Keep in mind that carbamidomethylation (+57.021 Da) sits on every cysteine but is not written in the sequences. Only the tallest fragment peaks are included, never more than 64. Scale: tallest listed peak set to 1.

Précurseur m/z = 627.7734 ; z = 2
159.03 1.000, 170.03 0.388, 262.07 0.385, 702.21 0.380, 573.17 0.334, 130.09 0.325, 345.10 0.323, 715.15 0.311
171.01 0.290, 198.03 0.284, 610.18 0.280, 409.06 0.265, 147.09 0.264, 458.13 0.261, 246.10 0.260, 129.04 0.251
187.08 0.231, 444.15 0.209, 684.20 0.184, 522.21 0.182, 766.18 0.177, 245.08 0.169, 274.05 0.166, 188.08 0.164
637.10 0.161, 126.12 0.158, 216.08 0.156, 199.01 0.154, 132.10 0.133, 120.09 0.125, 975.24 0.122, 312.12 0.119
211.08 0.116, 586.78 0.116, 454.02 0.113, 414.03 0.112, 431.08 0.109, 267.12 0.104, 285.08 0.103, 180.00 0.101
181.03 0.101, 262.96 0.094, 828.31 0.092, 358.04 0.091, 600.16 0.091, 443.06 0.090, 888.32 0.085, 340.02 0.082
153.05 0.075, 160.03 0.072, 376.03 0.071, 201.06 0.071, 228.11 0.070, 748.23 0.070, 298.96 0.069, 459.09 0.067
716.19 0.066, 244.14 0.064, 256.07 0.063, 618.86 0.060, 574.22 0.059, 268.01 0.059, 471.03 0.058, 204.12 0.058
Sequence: QSSWEDLM[Oxidation]DK
Confidence: near certain
Not ruled out: n/a
Chemical formula: C52H79N13O21S
Monoisotopic mass: 1253.5234 Da
Matched intensity: 39%
Bond coverage: 7 of 9
From protein: Uncharacterized protein ORF107 (ORF107, F1D1C9)
Fragment matches:
147.09,y1
262.07,y2
409.06,y3
522.21,y4
637.10,y5
766.18,y6
216.08,b2
129.04,y1-H2O
244.14,y2-H2O
245.08,y2-NH3
748.23,y6-H2O
198.03,b2-H2O
285.08,b3-H2O
471.03,b4-H2O
600.16,b5-H2O
715.15,b6-H2O
828.31,b7-H2O
975.24,b8-H2O
618.86,precursor-H2O^2
159.03,immonium W

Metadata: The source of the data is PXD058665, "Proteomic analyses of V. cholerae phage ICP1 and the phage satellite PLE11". Species in the dataset: Vibrio cholerae O1 biovar El Tor str. N16961 and Vibrio phage ICP1_2006_E. Conditions of this sample: strain: ICP1_2006_Dha_E deltaCRISPR deltacas2-3; material: purified ICP1 virions; genotype: PLE-negative host; treatment: infection with ICP1_2006_Dha_E deltaCRISPR deltacas2-3 at MOI 2.5. Proteins were cut into peptides with trypsin. The measurements used Orbitrap Fusion Lumos as the mass spectrometer and HCD for fragmentation. MS2 resolution: low (0.5 m/z tolerance).